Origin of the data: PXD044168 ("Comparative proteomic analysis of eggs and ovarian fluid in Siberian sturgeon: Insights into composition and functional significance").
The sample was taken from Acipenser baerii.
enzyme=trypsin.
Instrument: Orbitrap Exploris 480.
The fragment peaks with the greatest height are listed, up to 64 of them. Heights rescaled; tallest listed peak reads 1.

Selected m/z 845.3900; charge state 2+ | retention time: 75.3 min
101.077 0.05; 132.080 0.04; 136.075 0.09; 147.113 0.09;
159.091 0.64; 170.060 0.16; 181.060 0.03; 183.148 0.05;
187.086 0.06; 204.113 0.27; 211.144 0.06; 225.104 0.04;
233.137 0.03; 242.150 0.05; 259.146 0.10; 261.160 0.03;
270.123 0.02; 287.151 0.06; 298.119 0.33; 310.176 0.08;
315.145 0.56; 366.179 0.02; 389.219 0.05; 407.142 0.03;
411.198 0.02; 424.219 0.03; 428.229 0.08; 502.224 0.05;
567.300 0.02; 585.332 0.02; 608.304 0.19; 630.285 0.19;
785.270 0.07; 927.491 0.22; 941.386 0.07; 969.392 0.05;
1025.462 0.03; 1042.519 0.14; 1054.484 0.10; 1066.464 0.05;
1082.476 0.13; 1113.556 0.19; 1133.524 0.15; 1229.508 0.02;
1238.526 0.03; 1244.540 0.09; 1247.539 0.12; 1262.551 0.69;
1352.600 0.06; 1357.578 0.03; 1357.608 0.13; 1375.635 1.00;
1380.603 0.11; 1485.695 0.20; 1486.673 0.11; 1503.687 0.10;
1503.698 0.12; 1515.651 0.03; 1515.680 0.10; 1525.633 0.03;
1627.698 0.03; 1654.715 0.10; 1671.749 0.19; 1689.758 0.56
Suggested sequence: WQIC[Methylthio]ADAILPSNYK with a sodium ion in place of a proton (+21.982 Da); the site is not settled
Match confidence: highly likely, 90%
Neutral mass: 1688.765 Da
Annotated peaks:
101.077 0.05 = ?; 132.080 0.04 = ?; 136.075 0.09 = imm. Y; 147.113 0.09 = y1;
159.091 0.64 = imm. W; 170.060 0.16 = ?; 181.060 0.03 = ?; 183.148 0.05 = int. LP-CO;
187.086 0.06 = ?; 204.113 0.27 = ?; 211.144 0.06 = int. LP; 225.104 0.04 = ?;
233.137 0.03 = ?; 242.150 0.05 = int. QI; 259.146 0.10 = ?; 261.160 0.03 = ?;
270.123 0.02 = ?; 287.151 0.06 = a2; 298.119 0.33 = b2-NH3; 310.176 0.08 = y2;
315.145 0.56 = b2; 366.179 0.02 = ?; 389.219 0.05 = ?; 407.142 0.03 = ?;
411.198 0.02 = ?; 424.219 0.03 = y3; 428.229 0.08 = b3; 502.224 0.05 = ?;
567.300 0.02 = ?; 585.332 0.02 = ?; 608.304 0.19 = y5; 630.285 0.19 = ?;
785.270 0.07 = b6; 927.491 0.22 = ?; 941.386 0.07 = ?; 969.392 0.05 = b8;
1025.462 0.03 = ?; 1042.519 0.14 = y9; 1054.484 0.10 = a9; 1066.464 0.05 = ?;
1082.476 0.13 = b9; 1113.556 0.19 = y10; 1133.524 0.15 = ?; 1229.508 0.02 = ?;
1238.526 0.03 = ?; 1244.540 0.09 = y11-H2O; 1247.539 0.12 = ?; 1262.551 0.69 = y11;
1352.600 0.06 = ?; 1357.578 0.03 = ?; 1357.608 0.13 = ?; 1375.635 1.00 = y12;
1380.603 0.11 = b12; 1485.695 0.20 = y13-H2O; 1486.673 0.11 = y13-NH3; 1503.687 0.10 = ?;
1503.698 0.12 = y13; 1515.651 0.03 = ?; 1515.680 0.10 = ?; 1525.633 0.03 = ?;
1627.698 0.03 = ?; 1654.715 0.10 = ?; 1671.749 0.19 = ?; 1689.758 0.56 = ?